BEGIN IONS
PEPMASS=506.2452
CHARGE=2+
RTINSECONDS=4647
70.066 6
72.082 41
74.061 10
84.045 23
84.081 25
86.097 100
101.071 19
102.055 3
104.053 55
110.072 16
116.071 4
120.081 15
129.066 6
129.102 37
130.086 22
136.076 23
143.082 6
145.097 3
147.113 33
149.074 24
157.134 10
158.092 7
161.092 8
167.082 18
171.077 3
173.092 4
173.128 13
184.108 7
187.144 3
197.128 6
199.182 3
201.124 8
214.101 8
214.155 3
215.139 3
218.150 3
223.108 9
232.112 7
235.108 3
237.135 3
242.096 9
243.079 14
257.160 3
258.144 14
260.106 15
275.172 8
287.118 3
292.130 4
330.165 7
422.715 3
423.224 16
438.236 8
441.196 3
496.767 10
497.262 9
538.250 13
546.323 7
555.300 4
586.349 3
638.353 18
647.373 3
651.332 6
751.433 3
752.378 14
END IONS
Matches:
* MQTIDFEK: 0.99
PTMs: none
Calculated monoisotopic mass: 1010.4743 Da
Error: +1.5 ppm
Share of listed intensity explained: 59%
Cleavages seen: 5 of 7
Source protein: Oxygen-independent coproporphyrinogen III oxidase (hemN, O25376)
Taxon: Helicobacter pylori
Observed mass: 1010.476 Da
Peak annotations: 147.11 = y1 +K, 423.22 = y3 +FE, 538.25 = y4 +D, 651.33 = y5 +I, 752.38 = y6 +T, 260.11 = b2 +MQ, 129.10 = y1-H2O, 130.09 = y1-NH3, 258.14 = y2-H2O, 242.10 = b2-H2O, 243.08 = b2-NH3, 232.11 = a2, 187.14 = internal-TI-CO, 197.13 = internal-TI-H2O, 215.14 = internal-TI, 330.17 = internal-TID, 74.06 = T immonium, 84.05 = E-H2O immonium, 84.08 = K-NH3 immonium, 86.10 = L/I immonium, 101.07 = Q immonium, 102.06 = E immonium, 104.05 = M immonium, 120.08 = F immonium

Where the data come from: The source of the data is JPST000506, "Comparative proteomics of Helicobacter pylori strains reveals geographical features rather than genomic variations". For digestion, trypsin was used.